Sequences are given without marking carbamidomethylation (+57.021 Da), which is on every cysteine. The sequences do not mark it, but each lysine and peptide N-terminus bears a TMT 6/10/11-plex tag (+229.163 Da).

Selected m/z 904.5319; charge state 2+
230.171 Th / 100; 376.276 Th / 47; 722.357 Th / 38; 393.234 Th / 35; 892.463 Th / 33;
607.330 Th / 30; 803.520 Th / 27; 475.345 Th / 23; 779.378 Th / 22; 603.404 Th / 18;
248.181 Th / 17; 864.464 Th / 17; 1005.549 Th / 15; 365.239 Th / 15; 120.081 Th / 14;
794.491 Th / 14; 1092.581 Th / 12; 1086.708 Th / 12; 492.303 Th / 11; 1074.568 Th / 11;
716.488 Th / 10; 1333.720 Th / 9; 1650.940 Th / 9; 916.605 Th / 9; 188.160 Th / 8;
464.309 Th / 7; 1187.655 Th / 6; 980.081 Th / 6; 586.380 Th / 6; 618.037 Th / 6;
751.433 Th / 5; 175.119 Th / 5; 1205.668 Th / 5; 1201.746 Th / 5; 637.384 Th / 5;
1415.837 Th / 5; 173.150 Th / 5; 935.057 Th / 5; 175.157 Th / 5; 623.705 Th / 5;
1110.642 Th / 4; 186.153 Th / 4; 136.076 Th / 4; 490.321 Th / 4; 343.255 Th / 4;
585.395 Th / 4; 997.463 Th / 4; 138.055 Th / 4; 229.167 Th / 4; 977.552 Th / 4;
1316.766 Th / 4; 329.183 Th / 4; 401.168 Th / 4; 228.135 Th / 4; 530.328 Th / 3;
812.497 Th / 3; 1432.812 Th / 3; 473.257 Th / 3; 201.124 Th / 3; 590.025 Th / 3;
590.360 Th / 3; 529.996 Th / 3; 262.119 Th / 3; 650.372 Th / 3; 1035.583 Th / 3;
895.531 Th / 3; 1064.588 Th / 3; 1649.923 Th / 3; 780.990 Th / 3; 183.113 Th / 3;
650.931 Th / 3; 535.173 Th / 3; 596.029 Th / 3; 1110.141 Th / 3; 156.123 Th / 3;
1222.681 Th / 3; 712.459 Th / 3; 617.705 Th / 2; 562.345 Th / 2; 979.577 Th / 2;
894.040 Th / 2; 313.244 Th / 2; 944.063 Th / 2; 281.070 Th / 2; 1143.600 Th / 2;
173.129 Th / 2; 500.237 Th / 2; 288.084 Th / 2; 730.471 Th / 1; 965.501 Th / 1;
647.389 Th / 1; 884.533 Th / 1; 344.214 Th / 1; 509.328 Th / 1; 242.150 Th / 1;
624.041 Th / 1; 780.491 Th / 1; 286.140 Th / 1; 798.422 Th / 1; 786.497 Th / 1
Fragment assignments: 136.08: Imm-Y, 173.13: int(IS-CO), 183.11: int(IS-H2O), 201.12: int(IS), 228.14: int(QV), 230.17: cleaved tag, 242.15: int(LQ), 286.14: int(DGL), 288.08: int(DDG), 329.18: int(SLQ), 365.24: a1, 376.28: y1, 393.23: b1, 401.17: int(DDGL), 464.31: a2, 475.35: y2, 492.30: b2, 585.40: y3-H2O, 586.38: y3-NH3, 603.40: y3, 607.33: b3, 650.37: y10-NH3^2, 716.49: y4, 722.36: b4, 779.38: b5, 786.50: y5-NH3, 803.52: y5, 864.46: a6, 892.46: b6, 895.53: p-H2O^2, 916.61: y6, 977.55: a7, 1005.55: b7, 1064.59: a8, 1074.57: b8-H2O, 1086.71: y8, 1092.58: b8, 1187.66: b9-H2O, 1201.75: y9, 1205.67: b9, 1316.77: y10, 1333.72: b10, 1415.84: y11
Leading candidate: YVDDGLISLQVK (confidence 99%)
Mods: only the fixed ones
Calculated monoisotopic mass: 1807.0497 Da
Precursor error: -0.2 ppm
Intensity explained: 72%
Order not fixed by the main ion series: none

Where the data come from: The origin of the sample is Homo sapiens. Proteins were subjected to digestion with trypsin. The measurements used Q Exactive as the mass spectrometer and HCD for fragmentation.